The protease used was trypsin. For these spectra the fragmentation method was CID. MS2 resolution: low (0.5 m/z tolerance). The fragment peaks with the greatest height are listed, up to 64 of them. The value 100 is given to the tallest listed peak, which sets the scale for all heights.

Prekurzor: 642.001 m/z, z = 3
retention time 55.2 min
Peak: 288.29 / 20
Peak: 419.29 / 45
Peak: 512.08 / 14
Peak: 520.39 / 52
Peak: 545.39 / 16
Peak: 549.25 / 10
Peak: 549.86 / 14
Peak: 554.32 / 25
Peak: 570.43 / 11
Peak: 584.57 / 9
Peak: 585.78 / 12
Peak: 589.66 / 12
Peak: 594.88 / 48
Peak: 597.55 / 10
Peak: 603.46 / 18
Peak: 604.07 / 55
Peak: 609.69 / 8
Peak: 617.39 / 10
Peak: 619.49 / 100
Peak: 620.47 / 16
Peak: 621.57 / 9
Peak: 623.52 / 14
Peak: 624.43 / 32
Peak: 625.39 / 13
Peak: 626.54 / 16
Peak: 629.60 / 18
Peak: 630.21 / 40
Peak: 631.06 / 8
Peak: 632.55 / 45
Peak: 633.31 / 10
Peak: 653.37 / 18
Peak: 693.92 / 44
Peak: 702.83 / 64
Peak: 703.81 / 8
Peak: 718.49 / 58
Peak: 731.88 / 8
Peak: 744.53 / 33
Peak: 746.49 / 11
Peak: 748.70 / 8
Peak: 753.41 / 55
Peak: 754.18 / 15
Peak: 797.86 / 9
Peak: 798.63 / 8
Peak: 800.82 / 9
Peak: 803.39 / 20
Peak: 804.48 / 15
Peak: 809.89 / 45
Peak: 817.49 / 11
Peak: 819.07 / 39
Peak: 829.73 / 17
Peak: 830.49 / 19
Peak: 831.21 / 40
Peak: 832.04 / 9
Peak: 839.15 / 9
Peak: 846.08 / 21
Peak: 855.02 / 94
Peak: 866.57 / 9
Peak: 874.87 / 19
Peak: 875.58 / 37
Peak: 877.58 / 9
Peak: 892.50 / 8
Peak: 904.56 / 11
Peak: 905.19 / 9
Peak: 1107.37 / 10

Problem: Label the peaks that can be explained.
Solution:
- y2, 288.29
- y3, 419.29
- y4, 520.39
- b10-H2O++, 545.39
- b10++, 554.32
- b11-H2O++, 594.88
- b11++ or y16+++, 604.07
- y11++, 617.39
- y5, 619.49
- y5 M+1, 620.47
- b12++, 653.37
- b13-H2O++, 693.92
- b13++, 702.83
- y6, 718.49
- b14-H2O++ or b7-H2O, 744.53
- b14++, 753.41
- y7, 817.49
- b15++, 819.07
- y15++, 855.02
- b16-H2O++, 866.57
- b16++, 875.58

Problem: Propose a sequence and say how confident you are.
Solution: NTPSKYAETDVVVTMLR
Reliability: 0.99
Close rivals: none in contention

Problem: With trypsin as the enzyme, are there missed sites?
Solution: The enzyme failed to cut after K5, giving a count of 1.